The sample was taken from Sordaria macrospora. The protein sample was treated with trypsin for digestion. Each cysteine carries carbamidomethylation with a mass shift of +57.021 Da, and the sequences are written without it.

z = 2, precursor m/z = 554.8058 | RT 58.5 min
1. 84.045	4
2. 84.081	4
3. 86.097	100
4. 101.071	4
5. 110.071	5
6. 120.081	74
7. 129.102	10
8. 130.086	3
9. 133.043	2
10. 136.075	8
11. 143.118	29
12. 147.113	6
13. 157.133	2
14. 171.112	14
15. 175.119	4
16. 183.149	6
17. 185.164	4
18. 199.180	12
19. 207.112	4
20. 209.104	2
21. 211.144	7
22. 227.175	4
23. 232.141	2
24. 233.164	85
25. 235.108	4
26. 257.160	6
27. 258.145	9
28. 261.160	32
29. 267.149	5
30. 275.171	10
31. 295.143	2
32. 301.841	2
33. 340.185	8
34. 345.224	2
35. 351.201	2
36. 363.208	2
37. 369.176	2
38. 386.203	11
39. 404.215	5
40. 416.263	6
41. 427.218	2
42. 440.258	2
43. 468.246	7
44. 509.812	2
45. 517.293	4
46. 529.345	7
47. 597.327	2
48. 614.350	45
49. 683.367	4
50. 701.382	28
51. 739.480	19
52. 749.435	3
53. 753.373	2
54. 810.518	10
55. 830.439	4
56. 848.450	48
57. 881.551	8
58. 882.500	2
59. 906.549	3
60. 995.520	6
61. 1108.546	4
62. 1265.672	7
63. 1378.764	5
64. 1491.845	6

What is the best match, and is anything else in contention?
LFFSPLEQK
ID confidence: very strong, 99%

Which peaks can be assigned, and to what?
86.097 [L/I immonium] | 233.164 [a2] | 120.081 [F immonium] | 848.450 [y7] | 614.350 [y5] | 261.160 [b2] | 701.382 [y6] | 386.203 [y3-H2O] | 129.102 [y1-H2O] | 275.171 [y2] | 258.145 [y2-NH3] | 340.185 [int(PLE)] | 468.246 [int(PLEQ)] | 211.144 [int(PL)] | 995.520 [y8] | 183.149 [int(PL-CO)] | 257.160 [y2-H2O] | 147.113 [y1] | 404.215 [y3] | 267.149 [int(FF-CO)] | 207.112 [int(FS-CO)] | 830.439 [y7-H2O] | 683.367 [y6-H2O] | 517.293 [y4] | 84.081 [K-NH3 immonium] | 235.108 [int(FS)] | 84.045 [E-H2O immonium] | 101.071 [Q immonium] | 130.086 [y1-NH3] | 427.218 [int(SPLE)] | 295.143 [int(FF)] | 597.327 [y5-NH3]

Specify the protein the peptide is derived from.
Methyltransferase (SMACR_08391, A0A8S8ZBC6), residues 125 to 133.

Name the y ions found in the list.
y1, y2, y3, y4, y5, y6, y7 and y8.

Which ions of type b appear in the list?
b2.